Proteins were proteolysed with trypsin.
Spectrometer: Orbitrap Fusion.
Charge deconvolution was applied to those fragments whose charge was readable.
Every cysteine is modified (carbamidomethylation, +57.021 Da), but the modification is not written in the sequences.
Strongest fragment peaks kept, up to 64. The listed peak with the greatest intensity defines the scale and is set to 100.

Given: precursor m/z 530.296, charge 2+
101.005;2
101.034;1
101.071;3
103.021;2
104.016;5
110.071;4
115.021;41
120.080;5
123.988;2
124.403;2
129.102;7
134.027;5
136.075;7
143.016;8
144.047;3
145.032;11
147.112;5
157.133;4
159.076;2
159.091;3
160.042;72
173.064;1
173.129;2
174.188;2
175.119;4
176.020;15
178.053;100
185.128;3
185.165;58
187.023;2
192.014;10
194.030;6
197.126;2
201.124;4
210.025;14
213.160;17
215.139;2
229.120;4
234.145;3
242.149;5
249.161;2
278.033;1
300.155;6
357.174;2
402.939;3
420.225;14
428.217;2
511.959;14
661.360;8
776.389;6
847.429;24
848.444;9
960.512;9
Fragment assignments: 147.112 is y1 +K | 234.145 is y2 +S | 420.225 is y3 +W | 661.360 is y5 +LQ | 776.389 is y6 +D | 847.429 is y7 +A | 960.512 is y8 +L | 213.160 is b2 +VL | 129.102 is y1-H2O | 185.165 is a2 | 300.155 is internal LAD | 357.174 is internal DLQ | 101.071 is imm Q | 159.091 is imm W
Potential peptides:
#1 VLADLQWSK 99%
PTMs: none; Molecular formula: C49H78N12O14; Explained intensity: 30%; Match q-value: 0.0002; Measured neutral mass: 1058.577 Da